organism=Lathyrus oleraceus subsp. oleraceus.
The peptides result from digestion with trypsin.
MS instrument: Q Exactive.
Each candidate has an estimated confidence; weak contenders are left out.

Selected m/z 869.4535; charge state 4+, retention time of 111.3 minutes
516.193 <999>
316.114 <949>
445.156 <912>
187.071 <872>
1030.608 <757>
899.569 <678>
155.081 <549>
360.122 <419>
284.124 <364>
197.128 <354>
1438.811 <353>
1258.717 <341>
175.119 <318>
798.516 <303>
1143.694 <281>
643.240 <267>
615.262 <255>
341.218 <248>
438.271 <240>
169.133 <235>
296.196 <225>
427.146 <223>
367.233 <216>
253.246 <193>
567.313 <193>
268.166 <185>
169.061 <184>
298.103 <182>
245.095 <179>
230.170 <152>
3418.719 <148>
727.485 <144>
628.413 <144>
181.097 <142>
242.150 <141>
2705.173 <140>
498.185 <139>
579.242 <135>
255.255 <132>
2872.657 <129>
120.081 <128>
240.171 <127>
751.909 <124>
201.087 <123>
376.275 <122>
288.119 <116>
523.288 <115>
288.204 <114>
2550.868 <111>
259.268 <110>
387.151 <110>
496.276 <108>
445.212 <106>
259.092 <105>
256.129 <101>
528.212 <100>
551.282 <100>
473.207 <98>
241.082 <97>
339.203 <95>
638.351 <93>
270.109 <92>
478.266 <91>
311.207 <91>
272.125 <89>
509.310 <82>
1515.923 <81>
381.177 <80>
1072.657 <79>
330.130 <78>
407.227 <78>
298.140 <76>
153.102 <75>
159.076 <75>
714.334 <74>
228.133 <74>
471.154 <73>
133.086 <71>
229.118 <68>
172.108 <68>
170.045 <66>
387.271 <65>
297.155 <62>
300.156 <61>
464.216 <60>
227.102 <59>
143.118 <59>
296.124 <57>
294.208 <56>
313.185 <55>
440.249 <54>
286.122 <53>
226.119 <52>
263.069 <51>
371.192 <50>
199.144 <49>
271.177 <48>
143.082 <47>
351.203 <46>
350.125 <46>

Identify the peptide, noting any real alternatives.
(ac)-SGEEAVVAAEPVVAAPGIPGEPM(ox)DIMTAVQLVLR
Match confidence: 0.99
Other possibilities: nothing close

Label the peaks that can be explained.
175.12 → y1
288.20 → y2
387.27 → y3
628.41 → y5
727.49 → y6
798.52 → y7
899.57 → y8
1030.61 → y9
1143.69 → y10
1258.72 → y11
751.91 → y13++
187.07 → b2
316.11 → b3
445.16 → b4
516.19 → b5
615.26 → b6
714.33 → b7
271.18 → y2-NH3
1438.81 → y13-CH4SO
169.06 → b2-H2O
298.10 → b3-H2O
427.15 → b4-H2O
498.19 → b5-H2O
159.08 → a2
288.12 → a3
143.08 → int(AA)
155.08 → int(PG)
169.13 → int(PV-CO)
197.13 → int(PV)
199.14 → int(VV)
201.09 → int(EA)
226.12 → int(APG)
227.10 → int(EP)
228.13 → int(VQ)
229.12 → int(DI)
241.08 → int(EE-H2O)
242.15 → int(QL)
245.10 → int(PM(ox))
259.09 → int(EE)
263.07 → int(M(ox)D)
268.17 → int(PGI)
272.13 → int(AAE)
284.12 → int(PGE)
296.20 → int(PVV)
297.16 → int(AAPG)
298.14 → int(AEP)
300.16 → int(EAV)
330.13 → int(EEA)
339.20 → int(VAAP)
341.22 → int(VQL)
360.12 → int(PM(ox)D)
367.23 → int(PVVA)
371.19 → int(VAAE)
381.18 → int(PGEP)
387.15 → int(GEEA)
438.27 → int(PVVAA)
473.21 → int(PM(ox)DI)
528.21 → int(PGEPM(ox))
551.28 → int(PGIPGE)
643.24 → int(PGEPM(ox)D)

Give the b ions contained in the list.
b2, b3, b4, b5, b6 and b7.

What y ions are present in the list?
y1, y2, y3, y5, y6, y7, y8, y9, y10, y11 and y13.

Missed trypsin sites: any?
The peptide contains none.